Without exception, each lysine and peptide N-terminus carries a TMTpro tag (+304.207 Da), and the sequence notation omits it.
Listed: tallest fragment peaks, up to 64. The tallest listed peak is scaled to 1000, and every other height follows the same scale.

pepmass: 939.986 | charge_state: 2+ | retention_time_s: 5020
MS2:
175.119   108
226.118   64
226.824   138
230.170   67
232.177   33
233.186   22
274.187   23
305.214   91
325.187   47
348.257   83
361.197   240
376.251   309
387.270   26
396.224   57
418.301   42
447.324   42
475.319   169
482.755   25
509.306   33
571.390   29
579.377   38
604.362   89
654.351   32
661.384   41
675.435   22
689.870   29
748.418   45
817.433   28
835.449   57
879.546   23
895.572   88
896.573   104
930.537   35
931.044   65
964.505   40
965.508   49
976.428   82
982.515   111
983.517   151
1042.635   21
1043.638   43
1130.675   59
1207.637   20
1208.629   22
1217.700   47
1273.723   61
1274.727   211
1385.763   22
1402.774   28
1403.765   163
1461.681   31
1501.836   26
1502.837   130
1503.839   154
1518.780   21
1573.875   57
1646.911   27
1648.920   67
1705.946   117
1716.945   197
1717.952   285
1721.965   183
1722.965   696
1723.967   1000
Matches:
- IGLSLDGGMSPADWR (prob. 0.90)
Bonds covered: 7 of 14 | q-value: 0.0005
Annotated peaks:
361.197 → y2
475.319 → b2
1403.765 → b12
175.119 → y1
305.214 → tag ion
976.428 → y9
447.324 → a2
418.301 → b1
1461.681 → y14
675.435 → b4
1518.780 → b13
Probable second peptide in the scan: AVEGSSFPQVALLVR [z=2] - y2 274.187, y3 387.270, y5 571.390, b3 604.362, b4 661.384, b5 748.418, b6 835.449, y8 895.572, b7 982.515, y9 1042.635, y12 1273.723, y13 1402.774, y14 1501.836

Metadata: Proteins were cut into peptides with trypsin. Note that the instrument was Orbitrap Fusion Lumos.